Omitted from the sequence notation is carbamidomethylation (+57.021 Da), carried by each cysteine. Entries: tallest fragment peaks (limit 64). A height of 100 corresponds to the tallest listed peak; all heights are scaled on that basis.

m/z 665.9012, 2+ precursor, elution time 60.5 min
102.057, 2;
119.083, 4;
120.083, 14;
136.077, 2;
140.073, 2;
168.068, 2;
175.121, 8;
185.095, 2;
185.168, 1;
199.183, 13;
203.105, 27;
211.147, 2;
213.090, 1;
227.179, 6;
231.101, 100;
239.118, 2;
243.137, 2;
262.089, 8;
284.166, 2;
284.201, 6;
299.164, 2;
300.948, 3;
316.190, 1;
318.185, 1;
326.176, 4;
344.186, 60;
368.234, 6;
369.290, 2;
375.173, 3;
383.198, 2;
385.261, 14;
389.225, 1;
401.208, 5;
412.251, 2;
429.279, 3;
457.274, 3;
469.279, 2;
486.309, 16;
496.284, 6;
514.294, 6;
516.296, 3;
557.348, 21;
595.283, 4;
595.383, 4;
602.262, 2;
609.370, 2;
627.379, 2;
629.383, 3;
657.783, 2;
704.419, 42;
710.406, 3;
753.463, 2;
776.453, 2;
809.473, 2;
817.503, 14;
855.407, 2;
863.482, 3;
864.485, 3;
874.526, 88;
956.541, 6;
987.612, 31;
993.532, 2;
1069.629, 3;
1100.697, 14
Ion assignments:
175.121: y1
385.261: y3
486.309: y4
557.348: y5
704.419: y6
817.503: y7
874.526: y8
987.612: y9
1100.697: y10
231.101: b2
344.186: b3
457.274: b4
514.294: b5
627.379: b6
368.234: y3-NH3
469.279: y4-NH3
213.090: b2-H2O
326.176: b3-H2O
496.284: b5-H2O
609.370: b6-H2O
203.105: a2
316.190: a3
429.279: a4
199.183: int(LI-CO)
211.147: int(PI)
227.179: int(LI)
243.137: int(EL)
284.201: int(LIG)
318.185: int(GLF)
389.225: int(GLFA)
102.057: imm(E)
120.083: imm(F)
Peptide: TELIGLFATPIR
Estimated probability: 0.99
Lower-ranked matches: n/a
Modified residues: none; Measured neutral mass: 1329.788 Da; Residues the ladder does not order: T1-E2, P10-I11
Probable co-eluting peptide: THNLEPYFESFINNLR/3 at m/z 665.34, with b2 239.118, y4 516.296, y5 629.383, y6 776.453, b7 855.407, y7 863.482

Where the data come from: The sample: material: bacterial cells; medium: meat simulation medium; time: exponential growth phase. enzyme=trypsin. Instrument: Q Exactive HF-X; fragmentation: HCD.